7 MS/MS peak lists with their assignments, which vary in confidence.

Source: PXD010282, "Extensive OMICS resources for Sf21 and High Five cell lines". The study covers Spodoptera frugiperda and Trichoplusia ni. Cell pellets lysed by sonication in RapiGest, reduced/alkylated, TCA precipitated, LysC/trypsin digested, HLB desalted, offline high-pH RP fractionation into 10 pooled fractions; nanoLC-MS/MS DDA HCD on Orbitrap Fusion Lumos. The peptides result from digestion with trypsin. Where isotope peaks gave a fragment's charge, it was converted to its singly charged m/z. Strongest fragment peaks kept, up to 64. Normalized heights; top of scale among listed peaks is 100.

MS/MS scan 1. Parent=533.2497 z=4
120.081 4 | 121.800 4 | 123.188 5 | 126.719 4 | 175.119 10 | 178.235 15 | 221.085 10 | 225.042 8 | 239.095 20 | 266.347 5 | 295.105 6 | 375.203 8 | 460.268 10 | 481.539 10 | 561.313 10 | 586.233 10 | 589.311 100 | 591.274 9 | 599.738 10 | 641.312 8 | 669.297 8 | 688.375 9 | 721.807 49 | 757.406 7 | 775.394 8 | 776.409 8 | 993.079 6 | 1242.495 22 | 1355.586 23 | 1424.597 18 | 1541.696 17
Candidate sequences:
#1 GRVFEVSLADLQADTDAER with a calcium ion in place of two protons (+37.947 Da); the site is not settled | 90%
Annotation:
mz,ion
120.081,imm. F
175.119,y1
375.203,y3
460.268,b4
561.313,a5
586.233,y10++
589.311,b5
591.274,y5
669.297,y12-H2O++
688.375,b6
721.807,y13++
757.406,b7-H2O
1242.495,y11
1355.586,y12
1424.597,y13-H2O
1541.696,y14

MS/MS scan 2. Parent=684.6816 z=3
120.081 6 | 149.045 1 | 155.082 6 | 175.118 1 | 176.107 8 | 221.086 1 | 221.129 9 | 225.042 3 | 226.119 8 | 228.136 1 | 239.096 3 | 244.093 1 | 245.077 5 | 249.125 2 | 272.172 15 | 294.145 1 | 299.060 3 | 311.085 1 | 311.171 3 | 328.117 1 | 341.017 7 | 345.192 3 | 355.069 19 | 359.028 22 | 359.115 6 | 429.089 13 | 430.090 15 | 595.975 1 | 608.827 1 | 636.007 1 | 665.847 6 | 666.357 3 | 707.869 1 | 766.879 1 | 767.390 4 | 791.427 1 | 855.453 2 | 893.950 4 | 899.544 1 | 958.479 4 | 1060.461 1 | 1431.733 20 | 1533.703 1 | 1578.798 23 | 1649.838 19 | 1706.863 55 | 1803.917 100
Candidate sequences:
#1 FTPGAFTNQIQ(deam)AAFREPR | 70%
#2 FTPGAFTNQ(deam)IQAAFREPR | 10%
#3 FTPGAFTN(deam)QIQAAFREPR | 5%
The site of the modification is ambiguous.
Annotation, taking the likeliest candidate:
mz,ion
120.081,imm. F
155.082,int(PG)
175.118,y1
221.129,a2
226.119,int(PGA)
249.125,b2
272.172,y2
608.827,y10++
665.847,y11++
893.950,y16-NH3++
958.479,y8-NH3
1431.733,y12
1578.798,y13
1649.838,y14
1706.863,y15
1803.917,y16

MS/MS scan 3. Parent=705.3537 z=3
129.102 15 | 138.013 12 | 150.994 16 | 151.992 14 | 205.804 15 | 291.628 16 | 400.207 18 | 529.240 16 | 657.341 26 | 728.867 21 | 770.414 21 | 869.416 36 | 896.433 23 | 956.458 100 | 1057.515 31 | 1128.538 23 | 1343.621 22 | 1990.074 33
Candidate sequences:
#1 KEAAWAITNATSGGSHDQIR with an M+1 precursor | 90%
Annotation:
mz,ion
657.341,b6
728.867,y14++
770.414,b7
869.416,y8
956.458,y9
1057.515,y10
1128.538,y11
1343.621,y13

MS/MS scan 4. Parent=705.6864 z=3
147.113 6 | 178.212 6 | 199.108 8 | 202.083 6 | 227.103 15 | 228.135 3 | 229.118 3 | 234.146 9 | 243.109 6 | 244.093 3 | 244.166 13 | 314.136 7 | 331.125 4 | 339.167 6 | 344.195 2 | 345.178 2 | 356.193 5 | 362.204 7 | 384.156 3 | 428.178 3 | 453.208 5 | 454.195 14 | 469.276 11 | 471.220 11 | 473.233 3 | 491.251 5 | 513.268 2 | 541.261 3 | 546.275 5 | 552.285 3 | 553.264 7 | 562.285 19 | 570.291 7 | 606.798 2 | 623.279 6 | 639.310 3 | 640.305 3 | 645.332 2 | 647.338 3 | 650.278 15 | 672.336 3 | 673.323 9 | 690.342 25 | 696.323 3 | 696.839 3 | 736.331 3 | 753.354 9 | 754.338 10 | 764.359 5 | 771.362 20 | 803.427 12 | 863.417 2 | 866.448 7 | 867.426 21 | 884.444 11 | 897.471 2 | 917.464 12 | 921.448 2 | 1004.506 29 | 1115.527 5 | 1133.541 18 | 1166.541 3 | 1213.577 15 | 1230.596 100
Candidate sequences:
#1 QNLDVSNLPESNLQAEQSK with an M+1 precursor | 99%
Annotation:
mz,ion
147.113,y1
199.108,int(PE-CO)
202.083,int(SN)
227.103,int(PE)
228.135,int(NL)
229.118,int(LD)
234.146,y2
243.109,b2
314.136,int(PES)
331.125,int(ESN)
339.167,b3-NH3
344.195,y3-H2O
345.178,y3-NH3
356.193,b3
362.204,y3
428.178,int(PESN)
453.208,b4-H2O
454.195,b4-NH3
471.220,b4
473.233,y4-H2O
491.251,y4
541.261,int(PESNL)
552.285,b5-H2O
553.264,b5-NH3
562.285,y5
570.291,b5
606.798,y11-H2O++
639.310,b6-H2O
640.305,b6-NH3
672.336,y12++
673.323,y6-NH3
690.342,y6
753.354,b7-H2O
754.338,b7-NH3
764.359,y14-NH3++
771.362,b7
803.427,y7
866.448,b8-H2O
867.426,b8-NH3
884.444,b8
917.464,y8
1004.506,y9
1115.527,y10-H2O
1133.541,y10
1213.577,y11-NH3
1230.596,y11

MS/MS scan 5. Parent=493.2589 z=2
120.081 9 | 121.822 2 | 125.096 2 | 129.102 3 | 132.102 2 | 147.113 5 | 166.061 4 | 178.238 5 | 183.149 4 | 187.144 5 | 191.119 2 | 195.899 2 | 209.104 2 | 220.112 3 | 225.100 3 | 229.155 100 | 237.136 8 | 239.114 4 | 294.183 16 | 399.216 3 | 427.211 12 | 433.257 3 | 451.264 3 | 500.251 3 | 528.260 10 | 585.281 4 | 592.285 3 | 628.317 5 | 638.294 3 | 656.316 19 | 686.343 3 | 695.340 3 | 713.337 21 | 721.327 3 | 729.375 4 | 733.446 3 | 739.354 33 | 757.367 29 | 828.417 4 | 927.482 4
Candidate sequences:
#1 FAAHTGATPI | 99%
Annotation:
mz,ion
120.081,imm. F
132.102,y1
191.119,a2
209.104,int(AH)
229.155,y2
239.114,int(HT)
399.216,a4
427.211,b4
528.260,b5
585.281,b6
656.316,b7
729.375,a8
739.354,b8-H2O
757.367,b8

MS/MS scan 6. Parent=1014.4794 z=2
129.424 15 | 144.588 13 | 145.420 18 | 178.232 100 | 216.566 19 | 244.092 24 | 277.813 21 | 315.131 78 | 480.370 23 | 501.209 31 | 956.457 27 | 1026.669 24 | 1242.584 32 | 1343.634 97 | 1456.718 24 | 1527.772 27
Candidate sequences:
#1 (carb)-EAAWAITNATSGGSHDQIR | 40%
Annotation:
mz,ion
244.092,b2
315.131,b3
501.209,b4
956.457,y9
1242.584,y12
1343.634,y13
1456.718,y14
1527.772,y15

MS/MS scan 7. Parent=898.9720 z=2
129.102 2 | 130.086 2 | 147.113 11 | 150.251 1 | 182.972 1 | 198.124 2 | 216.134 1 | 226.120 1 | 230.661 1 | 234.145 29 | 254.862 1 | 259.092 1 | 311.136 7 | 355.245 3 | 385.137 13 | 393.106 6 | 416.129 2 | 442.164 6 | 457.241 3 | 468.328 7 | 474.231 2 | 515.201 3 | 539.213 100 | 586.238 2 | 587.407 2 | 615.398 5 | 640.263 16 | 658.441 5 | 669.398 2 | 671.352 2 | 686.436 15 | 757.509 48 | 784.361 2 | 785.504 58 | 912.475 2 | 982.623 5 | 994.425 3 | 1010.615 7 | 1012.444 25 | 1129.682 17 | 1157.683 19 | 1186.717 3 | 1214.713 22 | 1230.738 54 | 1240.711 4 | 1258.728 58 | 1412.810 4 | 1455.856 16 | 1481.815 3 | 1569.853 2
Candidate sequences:
#1 RVVLFAVPGAFTPGC(triox)SK | 90%
Annotation:
mz,ion
129.102,y1-H2O
130.086,y1-NH3
147.113,y1
216.134,y2-H2O
226.120,int(PGA)
234.145,y2
355.245,b3
385.137,y3
393.106,int(PGC(triox)S)
442.164,y4
468.328,b4
539.213,y5
587.407,a5
615.398,b5
640.263,y6
658.441,a6
686.436,b6
757.509,a7
785.504,b7
982.623,a10
994.425,y10-H2O
1010.615,b10
1012.444,y10
1129.682,a11
1157.683,b11
1230.738,a12
1240.711,b12-H2O
1258.728,b12
1412.810,b14